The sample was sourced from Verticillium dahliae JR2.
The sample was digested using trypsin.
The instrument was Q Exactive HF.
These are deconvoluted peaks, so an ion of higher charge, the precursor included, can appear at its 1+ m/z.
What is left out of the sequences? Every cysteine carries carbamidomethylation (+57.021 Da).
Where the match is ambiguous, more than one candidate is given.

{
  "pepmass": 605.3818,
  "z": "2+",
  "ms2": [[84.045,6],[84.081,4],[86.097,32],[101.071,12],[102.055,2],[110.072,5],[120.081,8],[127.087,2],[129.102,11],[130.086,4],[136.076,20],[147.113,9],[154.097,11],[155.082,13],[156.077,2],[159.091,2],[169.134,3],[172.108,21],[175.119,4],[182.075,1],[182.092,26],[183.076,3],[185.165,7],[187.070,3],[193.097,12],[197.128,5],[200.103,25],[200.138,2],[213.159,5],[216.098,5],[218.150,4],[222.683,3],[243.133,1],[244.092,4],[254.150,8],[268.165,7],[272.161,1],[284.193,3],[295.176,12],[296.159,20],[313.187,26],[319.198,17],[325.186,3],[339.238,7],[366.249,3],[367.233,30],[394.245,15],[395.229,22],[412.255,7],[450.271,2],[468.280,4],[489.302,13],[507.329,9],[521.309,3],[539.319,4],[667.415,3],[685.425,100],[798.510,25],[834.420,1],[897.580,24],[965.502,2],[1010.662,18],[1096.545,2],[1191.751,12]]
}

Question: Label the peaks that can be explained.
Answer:
84.05,immonium Q-NH3
84.08,immonium K-NH3
86.10,immonium L/I
101.07,a1+
129.10,y1-H2O+
130.09,y1-NH3+
147.11,y1+
169.13,int(PV-CO)
172.11,a2+
182.09,b2-H2O+
183.08,b2-NH3+
185.17,int(IV-CO)
197.13,int(PV)
200.10,b2+
200.14,y2-H2O+
213.16,int(IV)
218.15,y2+
254.15,int(PVG)
272.16,int(GIT)
295.18,b3-H2O+
296.16,b3-NH3+
313.19,b3+
319.20,y3+
367.23,int(IPVG)
394.25,b4-H2O+
395.23,b4-NH3+
412.26,b4+
468.28,int(PVGIT)
489.30,y5+
507.33,b5-H2O+
539.32,int(PVGITA)
667.42,y7-H2O+
685.43,y7+
798.51,y8+
897.58,y9+
1010.66,y10+

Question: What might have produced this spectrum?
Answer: QAIVIPVGITAK, 99%

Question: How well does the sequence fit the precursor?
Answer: The m/z calculates to 605.3819, so the error is -0.2 ppm.

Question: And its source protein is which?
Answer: proline--tRNA ligase (BJF96_g3605, A0A2J8F529), residues 359 to 370.

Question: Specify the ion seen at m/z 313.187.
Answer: The ion b3+ accounts for m/z 313.187: the first 3 residues (QAI), charge 1+.

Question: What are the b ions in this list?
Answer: b2, b3 and b4.